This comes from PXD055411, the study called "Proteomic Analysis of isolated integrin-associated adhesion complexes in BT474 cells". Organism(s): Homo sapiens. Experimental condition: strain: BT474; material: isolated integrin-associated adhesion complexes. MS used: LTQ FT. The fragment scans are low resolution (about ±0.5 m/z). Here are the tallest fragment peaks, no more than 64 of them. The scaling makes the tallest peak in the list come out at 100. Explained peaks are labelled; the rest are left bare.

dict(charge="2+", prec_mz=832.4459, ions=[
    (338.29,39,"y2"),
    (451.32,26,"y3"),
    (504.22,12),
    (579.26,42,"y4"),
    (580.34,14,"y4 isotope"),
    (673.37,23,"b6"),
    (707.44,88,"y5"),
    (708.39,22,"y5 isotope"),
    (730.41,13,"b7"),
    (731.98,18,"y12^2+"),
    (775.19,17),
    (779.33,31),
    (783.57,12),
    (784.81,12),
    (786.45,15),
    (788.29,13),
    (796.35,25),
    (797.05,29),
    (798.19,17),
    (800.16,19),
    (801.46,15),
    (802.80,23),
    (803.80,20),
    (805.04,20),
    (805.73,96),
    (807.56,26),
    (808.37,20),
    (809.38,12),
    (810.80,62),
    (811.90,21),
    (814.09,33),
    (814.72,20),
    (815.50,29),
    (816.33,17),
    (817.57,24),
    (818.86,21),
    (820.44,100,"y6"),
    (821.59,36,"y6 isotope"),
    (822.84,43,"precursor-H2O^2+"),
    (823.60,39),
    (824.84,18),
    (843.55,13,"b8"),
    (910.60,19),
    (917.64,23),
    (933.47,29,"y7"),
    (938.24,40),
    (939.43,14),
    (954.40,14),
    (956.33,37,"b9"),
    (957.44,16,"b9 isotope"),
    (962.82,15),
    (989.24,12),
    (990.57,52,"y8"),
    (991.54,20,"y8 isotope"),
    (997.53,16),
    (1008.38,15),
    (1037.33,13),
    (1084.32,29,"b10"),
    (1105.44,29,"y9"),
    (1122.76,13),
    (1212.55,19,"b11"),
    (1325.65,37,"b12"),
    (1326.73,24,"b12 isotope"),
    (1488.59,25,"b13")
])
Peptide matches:
1) TVEDLDGLIQQIYR isolated at M+1: 90%
Mods: none; Elemental formula: C73H119N19O25; Backbone bonds with an ion: 10 of 13; Residues whose order the peaks leave open: T1-V2, E3-L5